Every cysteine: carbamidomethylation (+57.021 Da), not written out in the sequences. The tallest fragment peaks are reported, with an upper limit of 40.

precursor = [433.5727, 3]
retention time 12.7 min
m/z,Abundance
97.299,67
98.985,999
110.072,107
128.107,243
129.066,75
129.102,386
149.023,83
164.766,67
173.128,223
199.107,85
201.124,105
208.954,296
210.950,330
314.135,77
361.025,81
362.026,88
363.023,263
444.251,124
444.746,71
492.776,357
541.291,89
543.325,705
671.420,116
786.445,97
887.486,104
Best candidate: VTNPTDKPITGR
Confidence in the match: 99%
Other candidates: none
Modifications: none
Elemental formula: C55H95N17O19
Theoretical neutral mass: 1297.6990 Da
Precursor mass error: -2.1 ppm
Protein match: Cytochrome c oxidase assembly protein CtaG (ctaG, A0A0H3CBS6)
Location: 110-121
Measured neutral mass: 1297.696 Da
Annotation:
a2: 173.128
b2: 201.124
PTD internal: 314.135
y8++: 444.251
y9++: 492.776
y10-NH3++: 541.291
y5: 543.325
y6: 671.420
y7: 786.445
y8: 887.486

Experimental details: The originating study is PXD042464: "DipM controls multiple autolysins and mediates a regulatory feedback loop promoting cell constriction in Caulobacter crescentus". Organism(s): Caulobacter vibrioides. Recorded for this sample: strain: NA1000 derivative; material: cells; extract: anti-FLAG co-immunoprecipitation after formaldehyde crosslinking. Proteins were proteolysed with trypsin. The peptide ions were fragmented by HCD; the mass spectrometer was Q Exactive Plus.